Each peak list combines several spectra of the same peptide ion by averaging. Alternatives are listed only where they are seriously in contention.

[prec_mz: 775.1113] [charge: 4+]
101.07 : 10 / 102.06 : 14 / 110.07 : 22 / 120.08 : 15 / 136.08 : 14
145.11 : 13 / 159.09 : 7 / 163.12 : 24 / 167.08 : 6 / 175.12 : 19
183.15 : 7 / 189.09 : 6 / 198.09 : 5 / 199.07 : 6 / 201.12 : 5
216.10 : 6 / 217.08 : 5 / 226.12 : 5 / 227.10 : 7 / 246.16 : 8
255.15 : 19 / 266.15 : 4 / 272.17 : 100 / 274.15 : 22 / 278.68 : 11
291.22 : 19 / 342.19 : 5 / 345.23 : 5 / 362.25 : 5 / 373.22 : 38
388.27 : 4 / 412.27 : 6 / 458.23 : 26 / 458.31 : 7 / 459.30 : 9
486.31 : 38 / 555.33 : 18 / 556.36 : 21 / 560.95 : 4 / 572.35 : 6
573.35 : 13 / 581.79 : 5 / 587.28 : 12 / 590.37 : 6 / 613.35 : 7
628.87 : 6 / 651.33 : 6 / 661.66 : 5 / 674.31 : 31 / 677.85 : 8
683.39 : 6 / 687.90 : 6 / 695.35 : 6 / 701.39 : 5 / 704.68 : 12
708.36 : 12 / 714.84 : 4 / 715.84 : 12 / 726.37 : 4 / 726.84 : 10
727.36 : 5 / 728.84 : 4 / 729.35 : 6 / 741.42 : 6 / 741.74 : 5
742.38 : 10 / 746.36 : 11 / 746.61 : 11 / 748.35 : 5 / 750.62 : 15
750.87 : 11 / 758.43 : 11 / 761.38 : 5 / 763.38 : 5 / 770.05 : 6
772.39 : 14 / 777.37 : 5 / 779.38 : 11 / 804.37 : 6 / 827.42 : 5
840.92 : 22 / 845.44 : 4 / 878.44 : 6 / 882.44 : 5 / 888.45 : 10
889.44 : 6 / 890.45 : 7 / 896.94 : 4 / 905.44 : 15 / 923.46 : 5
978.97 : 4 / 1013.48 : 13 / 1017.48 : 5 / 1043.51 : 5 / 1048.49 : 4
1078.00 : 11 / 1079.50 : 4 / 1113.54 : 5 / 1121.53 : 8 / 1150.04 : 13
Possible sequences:
- [+144.1021]-EVLSQGSES[+79.9663]FEHIREQELTSEGEPR (fairly high)
Mods: an iTRAQ 4-plex tag on the N-terminus and phosphorylation on S9
Calculated monoisotopic mass: 3096.4159 Da
Bond coverage: 19 of 24
Order taken from the database: E8-S9, R14-Q16, L18-T19, G22-E23
Peak annotations:
101.07: immonium Q
102.06: immonium E
110.07: immonium H
120.08: immonium F
145.11: cleaved tag
175.12: y1
189.09: int(TS)
198.09: int(SQ-H2O)
199.07: int(SE-H2O)
201.12: int(LS)
216.10: int(SQ)
217.08: int(SE)
227.10: int(EP)
246.16: a1
255.15: y2-NH3
272.17: y2
274.15: b1
345.23: a2
373.22: b2
458.23: y4
458.31: a3
486.31: b3
555.33: b4-H2O
560.95: y14 3+
573.35: b4
587.28: y5
674.31: y6
683.39: b5-H2O
701.39: b5
715.84: y12 2+
728.84: b12-H3PO4 2+
729.35: b12-H3PO4 2+ isotope
750.62: precursor-H3PO4 4+
750.87: precursor-H3PO4 4+ isotope
758.43: b6
763.38: y13-H2O 2+
772.39: y13 2+
840.92: y14 2+
845.44: b7
888.45: y8
889.44: y8 isotope
890.45: y8 2nd isotope
896.94: y15-NH3 2+
905.44: y15 2+
978.97: y16 2+
1013.48: y17-H3PO4 2+
1017.48: y9
1043.51: b9-H3PO4
1078.00: y18-H3PO4 2+
1121.53: y19-H3PO4 2+
1150.04: y20-H3PO4 2+

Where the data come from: In terms of species, the sample is from Mus musculus. These are HCD spectra.